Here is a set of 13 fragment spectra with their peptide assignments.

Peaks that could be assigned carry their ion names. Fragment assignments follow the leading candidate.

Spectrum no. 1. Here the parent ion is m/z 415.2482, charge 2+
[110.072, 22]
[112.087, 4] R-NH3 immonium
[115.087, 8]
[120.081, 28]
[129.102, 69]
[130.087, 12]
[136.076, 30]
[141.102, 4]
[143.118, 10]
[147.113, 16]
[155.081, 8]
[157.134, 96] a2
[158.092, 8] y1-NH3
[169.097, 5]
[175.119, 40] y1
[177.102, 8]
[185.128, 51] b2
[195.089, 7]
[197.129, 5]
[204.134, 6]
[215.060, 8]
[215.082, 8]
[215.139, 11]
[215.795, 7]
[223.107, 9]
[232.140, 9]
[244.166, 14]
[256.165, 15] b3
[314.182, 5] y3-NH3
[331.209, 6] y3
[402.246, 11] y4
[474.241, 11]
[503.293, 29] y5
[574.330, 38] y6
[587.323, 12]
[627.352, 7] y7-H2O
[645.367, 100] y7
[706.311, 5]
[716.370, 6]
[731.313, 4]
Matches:
  ALAATAGVR	99%
Formula: C35H64N12O11; Matched intensity: 54%; Measured neutral mass: 828.482 Da

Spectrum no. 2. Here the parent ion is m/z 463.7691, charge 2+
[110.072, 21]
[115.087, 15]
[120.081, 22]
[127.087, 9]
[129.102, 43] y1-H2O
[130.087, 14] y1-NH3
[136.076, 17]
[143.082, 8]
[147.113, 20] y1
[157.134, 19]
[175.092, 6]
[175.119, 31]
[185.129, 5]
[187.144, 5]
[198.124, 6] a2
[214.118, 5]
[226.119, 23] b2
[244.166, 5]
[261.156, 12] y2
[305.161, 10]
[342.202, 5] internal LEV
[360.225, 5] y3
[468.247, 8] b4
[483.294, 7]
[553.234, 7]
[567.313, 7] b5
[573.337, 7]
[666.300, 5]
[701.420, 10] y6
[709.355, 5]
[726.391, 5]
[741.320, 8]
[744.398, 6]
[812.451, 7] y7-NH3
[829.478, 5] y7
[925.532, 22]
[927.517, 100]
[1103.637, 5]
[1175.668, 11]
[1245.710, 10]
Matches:
  PQLEVVNK	99%
Formula: C41H71N11O13; Matched intensity: 31%; Measured neutral mass: 925.524 Da

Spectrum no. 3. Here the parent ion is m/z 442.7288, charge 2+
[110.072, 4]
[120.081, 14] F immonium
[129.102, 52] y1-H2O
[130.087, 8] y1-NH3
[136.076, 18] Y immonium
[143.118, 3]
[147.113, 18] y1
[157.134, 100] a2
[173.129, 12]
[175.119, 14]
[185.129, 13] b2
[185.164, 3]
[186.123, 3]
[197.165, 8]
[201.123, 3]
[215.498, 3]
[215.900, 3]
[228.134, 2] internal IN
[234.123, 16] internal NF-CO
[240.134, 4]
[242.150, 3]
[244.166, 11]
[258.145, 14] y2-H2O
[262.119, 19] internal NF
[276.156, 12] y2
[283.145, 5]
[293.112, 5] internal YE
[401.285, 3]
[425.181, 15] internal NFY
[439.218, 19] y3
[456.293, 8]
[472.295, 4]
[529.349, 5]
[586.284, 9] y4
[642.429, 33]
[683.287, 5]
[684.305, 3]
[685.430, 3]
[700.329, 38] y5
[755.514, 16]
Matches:
  AINFYEK	99%
Formula: C42H61N9O12; Matched intensity: 70%; Measured neutral mass: 883.443 Da

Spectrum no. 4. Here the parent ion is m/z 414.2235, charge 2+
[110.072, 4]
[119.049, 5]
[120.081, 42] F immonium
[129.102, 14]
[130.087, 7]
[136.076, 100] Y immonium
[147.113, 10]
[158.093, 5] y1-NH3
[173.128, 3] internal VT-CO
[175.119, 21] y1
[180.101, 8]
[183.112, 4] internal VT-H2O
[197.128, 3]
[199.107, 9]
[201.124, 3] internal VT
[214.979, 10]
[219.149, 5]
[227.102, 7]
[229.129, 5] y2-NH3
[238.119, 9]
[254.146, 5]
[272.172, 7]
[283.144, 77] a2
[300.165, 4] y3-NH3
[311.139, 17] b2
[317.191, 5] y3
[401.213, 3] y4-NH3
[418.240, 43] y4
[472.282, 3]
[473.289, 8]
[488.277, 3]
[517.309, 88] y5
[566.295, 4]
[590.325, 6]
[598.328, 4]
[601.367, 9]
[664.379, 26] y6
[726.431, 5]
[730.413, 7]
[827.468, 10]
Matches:
  YFVTAAR	99%
Formula: C39H58N10O10; Matched intensity: 73%; Measured neutral mass: 826.432 Da

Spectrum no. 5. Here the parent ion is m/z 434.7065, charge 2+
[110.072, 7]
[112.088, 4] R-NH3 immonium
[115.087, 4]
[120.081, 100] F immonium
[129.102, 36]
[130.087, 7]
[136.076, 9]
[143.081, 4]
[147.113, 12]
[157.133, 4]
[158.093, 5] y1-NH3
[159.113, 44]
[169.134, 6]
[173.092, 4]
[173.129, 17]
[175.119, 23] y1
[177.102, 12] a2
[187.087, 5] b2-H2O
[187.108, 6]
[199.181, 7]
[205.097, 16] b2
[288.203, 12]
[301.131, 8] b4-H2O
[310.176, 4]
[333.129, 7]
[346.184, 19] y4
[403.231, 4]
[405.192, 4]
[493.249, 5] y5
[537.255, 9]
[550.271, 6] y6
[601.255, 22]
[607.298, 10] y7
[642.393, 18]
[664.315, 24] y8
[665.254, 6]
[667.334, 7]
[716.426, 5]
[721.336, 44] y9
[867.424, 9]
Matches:
  FGGGGFGGGR	99%
Formula: C38H53N13O11; Matched intensity: 51%; Measured neutral mass: 867.398 Da

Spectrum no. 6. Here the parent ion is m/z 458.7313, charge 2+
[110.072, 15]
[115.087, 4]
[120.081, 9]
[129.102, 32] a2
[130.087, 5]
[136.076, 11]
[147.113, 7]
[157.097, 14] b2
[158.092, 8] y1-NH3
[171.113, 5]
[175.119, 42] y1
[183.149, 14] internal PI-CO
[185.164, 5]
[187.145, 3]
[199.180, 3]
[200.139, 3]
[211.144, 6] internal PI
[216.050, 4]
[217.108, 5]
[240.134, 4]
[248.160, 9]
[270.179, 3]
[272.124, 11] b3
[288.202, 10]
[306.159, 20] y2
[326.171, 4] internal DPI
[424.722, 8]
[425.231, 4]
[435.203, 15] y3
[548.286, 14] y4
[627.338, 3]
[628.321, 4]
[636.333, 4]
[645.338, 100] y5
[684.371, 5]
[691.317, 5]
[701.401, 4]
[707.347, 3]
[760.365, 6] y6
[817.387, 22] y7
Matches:
  VGDPIEMR	99%
Formula: C38H65N11O13S; Matched intensity: 68%; Measured neutral mass: 915.448 Da

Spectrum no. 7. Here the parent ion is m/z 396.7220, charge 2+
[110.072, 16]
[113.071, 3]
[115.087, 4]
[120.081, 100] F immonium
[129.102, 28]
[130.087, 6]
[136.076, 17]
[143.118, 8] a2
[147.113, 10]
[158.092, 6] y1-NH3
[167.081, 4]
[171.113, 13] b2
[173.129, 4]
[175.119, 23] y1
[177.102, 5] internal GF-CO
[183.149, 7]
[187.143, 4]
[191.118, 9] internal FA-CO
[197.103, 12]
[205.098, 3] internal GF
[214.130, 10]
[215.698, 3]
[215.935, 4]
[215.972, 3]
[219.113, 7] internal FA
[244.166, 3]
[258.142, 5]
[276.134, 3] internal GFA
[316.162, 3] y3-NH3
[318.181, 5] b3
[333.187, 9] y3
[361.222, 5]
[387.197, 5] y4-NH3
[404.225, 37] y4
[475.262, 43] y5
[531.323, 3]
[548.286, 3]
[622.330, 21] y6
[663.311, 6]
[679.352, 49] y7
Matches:
  LGFAAGTR	99%
Formula: C35H57N11O10; Matched intensity: 68%; Measured neutral mass: 791.429 Da

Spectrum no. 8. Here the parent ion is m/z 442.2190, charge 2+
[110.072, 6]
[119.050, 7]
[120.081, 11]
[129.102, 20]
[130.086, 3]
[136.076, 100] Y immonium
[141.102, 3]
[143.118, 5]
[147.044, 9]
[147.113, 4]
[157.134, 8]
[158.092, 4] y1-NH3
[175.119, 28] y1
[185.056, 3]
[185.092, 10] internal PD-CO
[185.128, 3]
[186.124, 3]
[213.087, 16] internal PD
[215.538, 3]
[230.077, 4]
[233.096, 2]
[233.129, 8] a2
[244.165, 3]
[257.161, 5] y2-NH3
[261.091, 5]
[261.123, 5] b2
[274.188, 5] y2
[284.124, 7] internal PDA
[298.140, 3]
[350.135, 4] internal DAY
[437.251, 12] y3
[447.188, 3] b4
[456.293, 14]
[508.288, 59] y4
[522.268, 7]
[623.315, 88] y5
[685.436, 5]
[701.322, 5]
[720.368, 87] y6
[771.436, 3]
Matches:
  YPDAYVR	99%
Formula: C41H58N10O12; Matched intensity: 76%; Measured neutral mass: 882.423 Da

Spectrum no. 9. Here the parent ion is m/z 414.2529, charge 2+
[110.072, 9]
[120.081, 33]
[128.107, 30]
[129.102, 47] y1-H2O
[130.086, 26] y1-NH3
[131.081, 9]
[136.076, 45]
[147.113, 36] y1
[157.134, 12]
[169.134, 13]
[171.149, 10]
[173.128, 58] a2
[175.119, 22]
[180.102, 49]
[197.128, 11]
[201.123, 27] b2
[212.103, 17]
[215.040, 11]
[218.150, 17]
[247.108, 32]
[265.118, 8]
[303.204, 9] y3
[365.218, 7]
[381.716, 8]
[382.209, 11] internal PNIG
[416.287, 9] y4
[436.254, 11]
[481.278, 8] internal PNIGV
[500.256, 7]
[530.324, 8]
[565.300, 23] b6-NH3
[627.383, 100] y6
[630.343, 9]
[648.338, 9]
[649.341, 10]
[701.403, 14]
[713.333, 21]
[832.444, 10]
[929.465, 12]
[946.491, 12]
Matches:
  VTPNIGVK	90%
Formula: C37H66N10O11; Matched intensity: 43%; Measured neutral mass: 826.491 Da

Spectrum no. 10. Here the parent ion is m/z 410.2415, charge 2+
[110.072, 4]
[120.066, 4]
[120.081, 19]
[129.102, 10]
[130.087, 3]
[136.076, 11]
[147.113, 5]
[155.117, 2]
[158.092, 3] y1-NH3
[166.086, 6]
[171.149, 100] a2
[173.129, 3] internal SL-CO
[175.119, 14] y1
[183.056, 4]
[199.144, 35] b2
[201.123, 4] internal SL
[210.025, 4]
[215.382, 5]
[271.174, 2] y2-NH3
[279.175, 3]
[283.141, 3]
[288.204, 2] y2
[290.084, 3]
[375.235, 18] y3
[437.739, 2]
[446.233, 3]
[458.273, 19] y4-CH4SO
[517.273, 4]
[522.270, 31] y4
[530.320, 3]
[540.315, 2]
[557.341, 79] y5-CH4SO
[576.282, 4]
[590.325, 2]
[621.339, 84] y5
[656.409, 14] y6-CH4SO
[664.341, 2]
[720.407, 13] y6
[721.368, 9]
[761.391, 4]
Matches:
  VVVM(ox)SLR	99%
Formula: C35H66N10O10S; Matched intensity: 78%; Measured neutral mass: 818.468 Da

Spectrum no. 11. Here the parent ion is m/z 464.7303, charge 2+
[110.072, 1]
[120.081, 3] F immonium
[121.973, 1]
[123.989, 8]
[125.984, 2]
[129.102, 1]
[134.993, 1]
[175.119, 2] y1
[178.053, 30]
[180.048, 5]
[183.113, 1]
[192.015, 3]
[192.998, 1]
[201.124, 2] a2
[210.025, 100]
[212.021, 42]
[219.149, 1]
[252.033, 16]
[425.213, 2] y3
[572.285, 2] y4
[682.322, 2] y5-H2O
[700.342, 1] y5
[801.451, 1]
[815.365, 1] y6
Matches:
  LDQFYSR	90%
Formula: C42H61N11O13; Matched intensity: 6%; Measured neutral mass: 927.446 Da

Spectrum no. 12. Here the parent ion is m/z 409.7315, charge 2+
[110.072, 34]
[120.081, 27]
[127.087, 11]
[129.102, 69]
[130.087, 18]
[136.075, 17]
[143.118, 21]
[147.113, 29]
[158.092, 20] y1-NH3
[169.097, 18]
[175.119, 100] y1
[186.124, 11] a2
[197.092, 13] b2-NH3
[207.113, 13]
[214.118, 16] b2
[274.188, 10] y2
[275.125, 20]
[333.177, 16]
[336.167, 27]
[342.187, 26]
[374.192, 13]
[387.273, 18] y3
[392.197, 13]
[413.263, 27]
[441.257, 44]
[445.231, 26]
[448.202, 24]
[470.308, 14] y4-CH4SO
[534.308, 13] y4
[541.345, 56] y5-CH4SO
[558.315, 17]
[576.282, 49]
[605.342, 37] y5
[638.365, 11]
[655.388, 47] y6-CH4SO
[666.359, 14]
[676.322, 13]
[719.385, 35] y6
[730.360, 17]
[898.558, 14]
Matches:
  VNAM(ox)LVR	99%
Formula: C34H63N11O10S; Matched intensity: 38%; Measured neutral mass: 817.448 Da

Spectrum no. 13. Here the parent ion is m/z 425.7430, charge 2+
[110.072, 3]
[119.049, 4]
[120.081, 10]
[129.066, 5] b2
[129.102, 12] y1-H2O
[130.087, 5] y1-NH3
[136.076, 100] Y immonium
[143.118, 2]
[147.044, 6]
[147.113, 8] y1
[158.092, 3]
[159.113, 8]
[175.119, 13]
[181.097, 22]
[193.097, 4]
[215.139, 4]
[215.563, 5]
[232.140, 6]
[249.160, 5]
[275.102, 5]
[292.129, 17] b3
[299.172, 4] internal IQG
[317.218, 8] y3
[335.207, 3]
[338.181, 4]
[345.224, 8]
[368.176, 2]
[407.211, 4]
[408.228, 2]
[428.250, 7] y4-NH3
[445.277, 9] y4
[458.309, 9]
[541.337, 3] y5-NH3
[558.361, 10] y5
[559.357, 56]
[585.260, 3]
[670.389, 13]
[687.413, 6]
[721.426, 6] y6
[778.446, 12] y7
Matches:
  AGYIQGLK via the M+1 peak	90%
Formula: C39H64N10O11; Matched intensity: 49%; Measured neutral mass: 849.471 Da (M+1 peak)

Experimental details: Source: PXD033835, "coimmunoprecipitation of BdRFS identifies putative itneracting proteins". Species sampled: Brachypodium distachyon. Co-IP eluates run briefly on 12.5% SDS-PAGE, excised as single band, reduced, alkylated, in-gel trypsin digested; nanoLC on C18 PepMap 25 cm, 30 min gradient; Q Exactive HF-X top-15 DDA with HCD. The sample: material: leaf; health: healthy; extract: co-immunoprecipitation eluate, in-gel trypsin digest. The proteins were cleaved with trypsin. Note that fragments of known charge are reported as if singly charged.